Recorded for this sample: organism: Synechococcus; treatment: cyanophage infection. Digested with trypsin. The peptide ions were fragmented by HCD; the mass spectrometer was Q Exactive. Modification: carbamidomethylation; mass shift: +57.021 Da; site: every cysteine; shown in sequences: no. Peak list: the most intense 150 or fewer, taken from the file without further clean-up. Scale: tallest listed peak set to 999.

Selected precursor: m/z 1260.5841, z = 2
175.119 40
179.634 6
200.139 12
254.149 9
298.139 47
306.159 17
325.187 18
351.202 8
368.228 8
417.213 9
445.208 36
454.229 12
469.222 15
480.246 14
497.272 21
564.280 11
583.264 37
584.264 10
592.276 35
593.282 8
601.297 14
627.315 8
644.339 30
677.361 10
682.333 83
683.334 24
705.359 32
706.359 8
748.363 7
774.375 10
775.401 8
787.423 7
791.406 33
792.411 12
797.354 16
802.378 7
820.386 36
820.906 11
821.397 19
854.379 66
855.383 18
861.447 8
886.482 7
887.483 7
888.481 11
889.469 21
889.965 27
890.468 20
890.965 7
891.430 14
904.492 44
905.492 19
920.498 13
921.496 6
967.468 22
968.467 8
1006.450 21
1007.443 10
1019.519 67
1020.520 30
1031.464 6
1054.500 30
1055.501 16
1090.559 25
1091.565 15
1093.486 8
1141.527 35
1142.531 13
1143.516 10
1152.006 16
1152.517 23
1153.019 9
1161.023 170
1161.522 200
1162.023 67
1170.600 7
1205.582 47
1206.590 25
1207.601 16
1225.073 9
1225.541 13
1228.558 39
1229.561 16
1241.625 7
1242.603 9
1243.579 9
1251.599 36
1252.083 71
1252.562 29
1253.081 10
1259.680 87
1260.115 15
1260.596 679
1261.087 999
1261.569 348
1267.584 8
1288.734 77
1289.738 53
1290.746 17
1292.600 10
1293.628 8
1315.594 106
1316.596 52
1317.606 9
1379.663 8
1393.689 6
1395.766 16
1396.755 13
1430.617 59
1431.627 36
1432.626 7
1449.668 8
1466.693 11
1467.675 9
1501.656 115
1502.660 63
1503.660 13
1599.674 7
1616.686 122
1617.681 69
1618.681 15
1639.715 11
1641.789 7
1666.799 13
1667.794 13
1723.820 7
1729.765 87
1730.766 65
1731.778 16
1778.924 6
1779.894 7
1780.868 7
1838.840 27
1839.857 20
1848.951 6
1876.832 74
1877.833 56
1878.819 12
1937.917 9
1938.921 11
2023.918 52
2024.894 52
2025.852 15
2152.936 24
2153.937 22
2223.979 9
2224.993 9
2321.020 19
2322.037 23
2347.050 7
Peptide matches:
* AKPAEFFLDADSSSSLGDVNYMR (99%)
Elemental formula: C110H166N28O38S; Neutral mass: 2519.154 Da; Stretches of unproven order: none
Peaks accounted for:
- y(1), 175.119
- b(2), 200.139
- int. PAE, 298.139
- y(2), 306.159
- b(4)-NH3, 351.202
- b(4), 368.228
- int. PAEF, 445.208
- y(3), 469.222
- b(5)-NH3, 480.246
- b(5), 497.272
- y(4), 583.264
- y(4) 13C, 584.264
- int. PAEFF, 592.276
- int. PAEFF 13C, 593.282
- b(6)-NH3, 627.315
- b(6), 644.339
- y(5), 682.333
- y(5) 13C, 683.334
- int. PAEFFL, 705.359
- int. PAEFFL 13C, 706.359
- b(7)-NH3, 774.375
- b(7), 791.406
- b(7) 13C, 792.411
- y(6), 797.354
- y(7), 854.379
- y(7) 13C, 855.383
- b(8)-H2O, 886.482
- b(8)-H2O 13C, 887.483
- b(8), 904.492
- b(8) 13C, 905.492
- y(8), 967.468
- y(8) 13C, 968.467
- b(9), 1019.519
- b(9) 13C, 1020.520
- y(9), 1054.500
- y(9) 13C, 1055.501
- b(10), 1090.559
- b(10) 13C, 1091.565
- y(10), 1141.527
- y(10) 13C, 1142.531
- y(21)-H2O++, 1152.006
- y(21)-H2O++ 13C, 1152.517
- y(21)-H2O++ 13C2, 1153.019
- y(21)++, 1161.023
- y(21)++ 13C, 1161.522
- y(21)++ 13C2, 1162.023
- b(11), 1205.582
- b(11) 13C, 1206.590
- b(11) 13C2, 1207.601
- y(22)++, 1225.073
- y(11), 1228.558
- y(11) 13C, 1229.561
- precursor-H2O++, 1251.599
- precursor-NH3++, 1252.083
- b(12), 1292.600
- y(12), 1315.594
- y(12) 13C, 1316.596
- y(12) 13C2, 1317.606
- b(13), 1379.663
- y(13), 1430.617
- y(13) 13C, 1431.627
- y(13) 13C2, 1432.626
- b(14)-NH3, 1449.668
- b(14), 1466.693
- y(14), 1501.656
- y(14) 13C, 1502.660
- y(14) 13C2, 1503.660
- y(15)-NH3, 1599.674
- y(15), 1616.686
- y(15) 13C, 1617.681
- y(15) 13C2, 1618.681
- b(16), 1666.799
- b(16) 13C, 1667.794
- b(17), 1723.820
- y(16), 1729.765
- y(16) 13C, 1730.766
- y(16) 13C2, 1731.778
- b(18), 1838.840
- b(18) 13C, 1839.857
- y(17), 1876.832
- y(17) 13C, 1877.833
- b(19), 1937.917
- b(19) 13C, 1938.921
- y(18), 2023.918
- y(19), 2152.936
- y(19) 13C, 2153.937
- y(20), 2223.979
- y(20) 13C, 2224.993
- y(21), 2321.020
- y(21) 13C, 2322.037